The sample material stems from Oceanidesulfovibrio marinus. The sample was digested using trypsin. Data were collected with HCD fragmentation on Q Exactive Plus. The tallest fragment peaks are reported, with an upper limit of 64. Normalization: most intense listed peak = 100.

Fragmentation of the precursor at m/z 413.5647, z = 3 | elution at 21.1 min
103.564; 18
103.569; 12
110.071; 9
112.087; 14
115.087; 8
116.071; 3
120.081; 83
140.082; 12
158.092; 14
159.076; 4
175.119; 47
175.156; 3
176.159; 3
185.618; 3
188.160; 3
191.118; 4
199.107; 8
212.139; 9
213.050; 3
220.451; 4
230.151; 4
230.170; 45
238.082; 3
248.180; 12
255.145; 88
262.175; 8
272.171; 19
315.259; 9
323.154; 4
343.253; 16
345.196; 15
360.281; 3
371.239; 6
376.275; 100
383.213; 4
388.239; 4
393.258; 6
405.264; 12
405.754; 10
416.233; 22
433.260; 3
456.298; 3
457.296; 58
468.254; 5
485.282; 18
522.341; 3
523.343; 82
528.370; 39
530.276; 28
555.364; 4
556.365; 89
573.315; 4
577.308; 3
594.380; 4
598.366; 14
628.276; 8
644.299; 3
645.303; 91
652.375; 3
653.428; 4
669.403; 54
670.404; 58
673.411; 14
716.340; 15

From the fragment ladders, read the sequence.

The precursor has m/z 413.5647 and charge 3+, which gives a neutral mass of 1237.672 Da.

y ladder, starting at 19.018 for water plus a proton, read from the C-terminus:
y1 376.275: +357.257 = K(+229.16)
y2 523.343: +147.068 = F
y3 594.380: +71.037 = A
The whole peptide (MH+) lies 644.30 above the last y ion, matching an open gap

b ions, from the N-terminus, starting at a proton (1.007):
b1 345.196: +344.189 = D with the terminal +229.16
b2 416.233: +71.037 = A
b3 530.276: +114.043 = N
b4 645.303: +115.027 = D
b5 716.340: +71.037 = A
Gap between the last b ion and the whole peptide (MH+, less water): 504.33 = a gap consistent with F + K(+229.16)

(+229.16)-DANDAFK(+229.16) is the matched peptide, and its calculated mass is 1237.671 Da.

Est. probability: 0.99
Peak labels:
120.081: immonium F
230.170: tag ion
262.175: y2++
345.196: b1
376.275: y1
388.239: a2
416.233: b2
523.343: y2
530.276: b3
594.380: y3
628.276: b4-NH3
645.303: b4
716.340: b5